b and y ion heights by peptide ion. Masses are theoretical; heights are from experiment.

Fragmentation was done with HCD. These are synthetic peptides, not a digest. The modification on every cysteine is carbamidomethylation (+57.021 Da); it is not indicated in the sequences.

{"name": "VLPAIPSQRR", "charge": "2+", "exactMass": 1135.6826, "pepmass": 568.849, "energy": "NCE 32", "msms": [[175.119, 96, "y1"], [213.160, 52, "b2"], [310.213, 17, "b3"], [322.185, 67, "y5 2+"], [331.220, 6, "y2"], [378.727, 28, "y6 2+"], [381.250, 50, "b4"], [414.246, 7, "y7 2+"], [459.279, 6, "y3"], [462.772, 999, "y8 2+"], [494.334, 12, "b5"], [519.314, 110, "y9 2+"], [546.311, 9, "y4"], [643.363, 191, "y5"], [756.448, 19, "y6"], [827.485, 27, "y7"], [924.537, 118, "y8"]]}

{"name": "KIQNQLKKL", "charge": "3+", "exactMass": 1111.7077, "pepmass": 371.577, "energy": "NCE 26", "msms": [[132.102, 329, "y1"], [260.197, 394, "y2"], [370.245, 178, "b3"], [372.242, 306, "y6 2+"], [388.292, 336, "y3"], [427.266, 336, "b7 2+"], [436.272, 558, "y7 2+"], [484.288, 300, "b4"], [492.814, 999, "y8 2+"], [725.430, 176, "b6"], [743.477, 247, "y6"]]}

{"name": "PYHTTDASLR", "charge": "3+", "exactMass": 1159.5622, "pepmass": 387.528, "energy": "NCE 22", "msms": [[175.119, 177, "y1"], [223.640, 89, "y4 2+"], [250.119, 154, "b4 2+"], [288.203, 148, "y2"], [300.642, 140, "b5 2+"], [358.156, 691, "b6 2+"], [375.235, 558, "y3"], [382.201, 386, "y7 2+"], [393.674, 165, "b7 2+"], [398.182, 213, "b3"], [446.272, 685, "y4"], [532.262, 522, "y9 2+"], [561.299, 999, "y5"], [662.347, 268, "y6"]]}

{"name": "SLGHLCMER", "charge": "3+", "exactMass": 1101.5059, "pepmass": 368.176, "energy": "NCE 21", "msms": [[175.119, 25, "y1"], [201.123, 60, "b2"], [298.120, 2, "y4 2+"], [304.162, 14, "y2"], [354.662, 6, "y5 2+"], [395.204, 3, "b4"], [423.191, 90, "y6 2+"], [435.202, 42, "y3"], [451.702, 999, "y7 2+"], [508.244, 221, "y8 2+"], [595.233, 117, "y4"], [668.318, 3, "b6"], [708.317, 181, "y5"], [902.397, 2, "y7"]]}

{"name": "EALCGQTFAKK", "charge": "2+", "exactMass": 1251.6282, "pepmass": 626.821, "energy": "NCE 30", "msms": [[147.113, 304, "y1"], [201.087, 660, "b2"], [275.208, 128, "y2"], [314.171, 135, "b3"], [346.245, 89, "y3"], [470.239, 539, "y8 2+"], [493.313, 155, "y4"], [526.781, 559, "y9 2+"], [562.300, 240, "y10 2+"], [594.361, 148, "y5"], [779.441, 958, "y7"], [939.472, 999, "y8"], [1052.556, 275, "y9"]]}

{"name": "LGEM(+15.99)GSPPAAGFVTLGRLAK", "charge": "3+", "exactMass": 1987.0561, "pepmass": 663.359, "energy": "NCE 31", "msms": [[147.113, 61, "y1"], [171.113, 79, "b2"], [218.150, 13, "y2"], [300.155, 95, "b3"], [329.224, 10, "y6 2+"], [331.234, 10, "y3"], [379.748, 49, "y7 2+"], [429.282, 48, "y8 2+"], [447.191, 60, "b4"], [487.335, 9, "y4"], [502.816, 26, "y9 2+"], [504.212, 8, "b5"], [531.327, 41, "y10 2+"], [544.357, 117, "y5"], [566.846, 24, "y11 2+"], [591.244, 47, "b6"], [602.364, 11, "y12 2+"], [650.890, 95, "y13 2+"], [688.297, 31, "b7"], [699.417, 999, "y14 2+"], [742.933, 77, "y15 2+"], [758.488, 265, "y7"], [771.444, 202, "y16 2+"], [844.961, 103, "y17 2+"], [856.387, 27, "b9"], [857.557, 100, "y8"], [909.483, 45, "y18 2+"], [927.424, 15, "b10"], [937.993, 37, "y19 2+"], [984.445, 77, "b11"], [1004.625, 23, "y9"], [1061.647, 52, "y10"], [1131.514, 23, "b12"], [1132.684, 24, "y11"], [1203.721, 14, "y12"], [1300.774, 30, "y13"], [1397.826, 19, "y14"]]}

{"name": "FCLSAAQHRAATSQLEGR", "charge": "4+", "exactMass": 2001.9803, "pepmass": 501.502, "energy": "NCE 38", "msms": [[175.119, 549, "y1"], [232.140, 978, "y2"], [308.106, 610, "b2"], [361.183, 919, "y3"], [421.190, 31, "b3"], [474.267, 999, "y4"], [528.273, 32, "y15 3+"], [544.794, 31, "y10 2+"], [571.780, 39, "b10 2+"], [602.326, 171, "y5"], [607.298, 59, "b11 2+"], [613.323, 258, "y11 2+"], [677.353, 293, "y12 2+"], [689.358, 182, "y6"], [701.338, 45, "b13 2+"], [712.871, 268, "y13 2+"], [748.390, 366, "y14 2+"], [790.405, 155, "y7"], [791.906, 846, "y15 2+"], [848.448, 99, "y16 2+"], [932.480, 147, "y9"]]}